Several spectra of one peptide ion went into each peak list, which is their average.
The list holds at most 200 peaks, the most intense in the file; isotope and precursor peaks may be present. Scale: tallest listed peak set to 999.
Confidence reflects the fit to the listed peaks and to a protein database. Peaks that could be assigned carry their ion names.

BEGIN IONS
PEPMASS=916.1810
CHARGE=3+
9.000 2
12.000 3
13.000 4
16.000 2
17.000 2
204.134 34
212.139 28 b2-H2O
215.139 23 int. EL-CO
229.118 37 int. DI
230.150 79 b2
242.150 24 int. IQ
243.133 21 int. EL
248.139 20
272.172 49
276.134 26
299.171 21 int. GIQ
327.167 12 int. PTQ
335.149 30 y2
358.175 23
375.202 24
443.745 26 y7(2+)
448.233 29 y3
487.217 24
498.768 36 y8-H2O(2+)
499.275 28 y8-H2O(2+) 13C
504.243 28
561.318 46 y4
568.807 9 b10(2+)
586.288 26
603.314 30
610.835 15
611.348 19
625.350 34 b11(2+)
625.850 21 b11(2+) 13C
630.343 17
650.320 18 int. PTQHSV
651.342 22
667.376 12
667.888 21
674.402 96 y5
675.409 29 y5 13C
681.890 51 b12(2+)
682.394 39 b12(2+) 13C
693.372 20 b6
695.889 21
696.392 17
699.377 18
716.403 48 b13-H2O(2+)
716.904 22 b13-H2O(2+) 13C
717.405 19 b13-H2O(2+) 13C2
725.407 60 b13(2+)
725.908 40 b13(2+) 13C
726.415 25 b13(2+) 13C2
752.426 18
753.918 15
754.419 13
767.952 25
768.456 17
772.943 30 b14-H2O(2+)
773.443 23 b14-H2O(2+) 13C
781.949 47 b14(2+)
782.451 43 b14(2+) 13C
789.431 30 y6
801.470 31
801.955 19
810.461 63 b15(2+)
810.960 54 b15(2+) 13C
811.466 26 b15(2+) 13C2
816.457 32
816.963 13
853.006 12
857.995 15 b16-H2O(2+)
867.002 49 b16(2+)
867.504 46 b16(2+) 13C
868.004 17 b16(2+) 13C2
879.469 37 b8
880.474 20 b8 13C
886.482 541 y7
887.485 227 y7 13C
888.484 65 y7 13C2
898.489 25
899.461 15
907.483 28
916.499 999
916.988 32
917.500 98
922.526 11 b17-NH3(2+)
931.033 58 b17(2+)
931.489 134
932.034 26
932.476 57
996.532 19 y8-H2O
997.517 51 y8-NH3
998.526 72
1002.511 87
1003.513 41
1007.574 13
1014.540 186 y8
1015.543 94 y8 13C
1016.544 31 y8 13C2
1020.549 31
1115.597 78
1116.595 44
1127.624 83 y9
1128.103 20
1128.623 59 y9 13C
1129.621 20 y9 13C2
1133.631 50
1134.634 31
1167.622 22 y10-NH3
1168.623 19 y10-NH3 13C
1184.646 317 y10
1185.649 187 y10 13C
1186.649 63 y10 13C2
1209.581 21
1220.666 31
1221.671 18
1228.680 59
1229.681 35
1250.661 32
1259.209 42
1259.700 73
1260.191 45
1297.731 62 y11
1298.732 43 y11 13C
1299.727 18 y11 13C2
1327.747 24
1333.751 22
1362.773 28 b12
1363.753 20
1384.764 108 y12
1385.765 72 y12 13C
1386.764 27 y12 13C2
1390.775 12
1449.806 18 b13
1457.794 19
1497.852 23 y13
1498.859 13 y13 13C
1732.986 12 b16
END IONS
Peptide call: TKPTQHSVKELLSIGIQPDILIC[Carbamidomethyl]R
How sure: 0.99
Theoretical neutral mass: 2745.5211 Da
Bond coverage: 16 of 23
Taxon: Escherichia coli

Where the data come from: Species of origin: Escherichia coli. The spectra were recorded with HCD fragmentation.